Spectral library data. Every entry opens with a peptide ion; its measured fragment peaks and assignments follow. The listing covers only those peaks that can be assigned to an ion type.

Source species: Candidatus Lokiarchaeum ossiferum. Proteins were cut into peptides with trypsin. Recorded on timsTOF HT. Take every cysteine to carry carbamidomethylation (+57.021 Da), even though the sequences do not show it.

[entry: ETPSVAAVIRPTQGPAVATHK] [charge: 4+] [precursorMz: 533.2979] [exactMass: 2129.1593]
peak_mz	I	annotation
266.15	14	int. PSV-H2O
266.16	21	y(2)-H2O
284.16	54	int. PSV
390.72	29	y(8)²⁺
409.22	16	int. VATH
456.26	24	y(4)
525.31	14	int. PSVAAV
555.32	56	y(5)
626.36	82	y(6)
631.86	30	y(12)²⁺
634.03	36	y(19)³⁺
688.41	18	y(13)²⁺
723.42	23	y(7)
729.41	14	y(14)-NH3²⁺
737.93	34	y(14)²⁺
764.44	16	y(15)-H2O²⁺
773.45	20	y(15)²⁺
780.44	17	y(8)
800.46	29	y(16)-NH3²⁺
808.97	100	y(16)²⁺
858.51	41	y(17)²⁺
902.02	62	y(18)²⁺
$$$$
Estimated confidence: 99%

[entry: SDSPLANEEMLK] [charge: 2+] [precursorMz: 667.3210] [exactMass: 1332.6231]
peak_mz	I	annotation
413.21	5	int. DSPL
472.24	7	a(5)
500.23	4	b(5)
522.77	100	y(9)²⁺
557.28	7	y(10)-H2O²⁺
557.78	10	y(10)-NH3²⁺
566.29	40	y(10)²⁺
571.28	4	b(6)
623.80	5	y(11)²⁺
649.32	9	y(5)
763.37	34	y(6)
834.41	48	y(7)
947.49	17	y(8)
1044.54	40	y(9)
1131.57	8	y(10)
$$$$
Estimated confidence: 99%

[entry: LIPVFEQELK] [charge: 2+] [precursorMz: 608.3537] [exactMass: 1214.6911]
peak_mz	I	annotation
227.17	4	b(2)
260.19	4	y(2)
344.20	4	int. PVF
371.23	1	y(3)-H2O
389.24	2	y(3)
397.21	1	y(6)²⁺
405.18	6	int. FEQ
473.24	5	int. PVFE
486.26	2	y(8)-H2O²⁺
486.75	2	y(8)-NH3²⁺
495.27	98	y(8)²⁺
500.27	2	y(4)-NH3
517.30	5	y(4)
534.22	11	int. FEQE
601.29	6	int. PVFEQ
628.33	3	y(5)-H2O
646.34	19	y(5)
730.34	21	int. PVFEQE
793.41	100	y(6)
892.47	31	y(7)
989.53	88	y(8)
$$$$
Estimated confidence: 99%

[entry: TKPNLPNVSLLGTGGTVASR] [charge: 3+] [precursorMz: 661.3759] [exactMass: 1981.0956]
peak_mz	I	annotation
325.19	4	int. PNL
365.69	6	y(8)-H2O²⁺
394.20	8	y(9)-H2O²⁺
432.25	5	y(4)
432.75	9	b(8)²⁺
450.74	4	y(10)-H2O²⁺
453.28	13	int. KPNL
459.75	4	y(10)²⁺
467.26	13	b(9)-H2O²⁺
476.27	8	b(9)²⁺
516.30	4	y(11)²⁺
523.80	20	b(10)-H2O²⁺
532.81	5	b(10)²⁺
533.30	6	y(5)
536.32	3	b(5)-H2O
537.31	3	b(5)-NH3
572.32	4	y(6)-H2O
589.35	16	b(11)²⁺
590.33	25	y(6)
635.35	7	int. PNLPNV
647.35	61	y(7)
655.37	18	precursor-H2O³⁺
655.71	28	precursor-NH3³⁺
748.39	28	y(8)
765.43	7	b(7)
787.41	22	y(9)-H2O
805.42	100	y(9)
876.98	5	y(18)²⁺
900.50	6	y(10)-H2O
918.50	18	y(10)
933.52	13	b(9)-H2O
951.53	15	b(9)
1046.60	3	b(10)-H2O
1064.61	24	b(10)
1177.69	3	b(11)
1178.69	3	b(11) 13C
$$$$
Estimated confidence: 99%

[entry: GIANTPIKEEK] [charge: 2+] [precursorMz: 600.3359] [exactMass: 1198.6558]
peak_mz	I	annotation
276.15	9	y(2)
299.17	5	int. IAN
356.19	5	b(4)
372.22	6	y(6)²⁺
387.19	11	y(3)-H2O
405.19	11	y(3)
422.75	7	y(7)²⁺
439.24	9	b(5)-H2O
440.21	7	b(5)-NH3
471.25	5	y(8)-NH3²⁺
479.77	6	y(8)²⁺
506.28	12	y(9)-H2O²⁺
506.77	8	y(9)-NH3²⁺
515.28	51	y(9)²⁺
533.29	9	y(4)
571.82	8	y(10)²⁺
591.33	9	precursor-H2O²⁺
591.83	12	precursor-NH3²⁺
725.41	8	y(6)-H2O
743.43	100	y(6)
826.46	6	y(7)-H2O
844.48	44	y(7)
924.51	9	b(9)
958.52	30	y(8)
1012.52	12	y(9)-NH3
1029.56	49	y(9)
$$$$
Estimated confidence: 99%